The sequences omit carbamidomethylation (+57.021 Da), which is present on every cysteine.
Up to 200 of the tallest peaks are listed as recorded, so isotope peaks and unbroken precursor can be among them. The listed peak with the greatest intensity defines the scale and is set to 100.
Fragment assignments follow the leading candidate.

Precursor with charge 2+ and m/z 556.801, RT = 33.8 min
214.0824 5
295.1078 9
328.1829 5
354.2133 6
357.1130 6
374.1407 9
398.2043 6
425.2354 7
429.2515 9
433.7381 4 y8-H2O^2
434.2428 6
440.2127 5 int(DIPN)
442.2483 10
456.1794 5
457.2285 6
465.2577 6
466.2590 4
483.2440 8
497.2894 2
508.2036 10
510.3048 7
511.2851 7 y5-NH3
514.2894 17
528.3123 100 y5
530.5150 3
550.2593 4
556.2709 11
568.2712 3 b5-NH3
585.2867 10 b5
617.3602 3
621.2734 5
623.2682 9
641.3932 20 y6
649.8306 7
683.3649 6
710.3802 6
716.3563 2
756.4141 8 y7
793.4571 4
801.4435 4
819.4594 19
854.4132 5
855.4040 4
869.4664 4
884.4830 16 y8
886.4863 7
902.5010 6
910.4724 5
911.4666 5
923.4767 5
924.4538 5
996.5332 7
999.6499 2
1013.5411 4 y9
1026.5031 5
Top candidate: VEQDIPNIGK - near certain
Calculated monoisotopic mass: 1111.5873 Da; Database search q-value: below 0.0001; From protein: Outer membrane protein-like protein (Fjoh_3070, A5FFD1); Stretches of unproven order: P6-K10

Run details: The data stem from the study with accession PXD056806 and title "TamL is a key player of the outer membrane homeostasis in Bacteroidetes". The sample material stems from Flavobacterium johnsoniae. The sample: medium: CYE medium. Proteins were proteolysed with trypsin. Spectra were acquired on timsTOF Pro.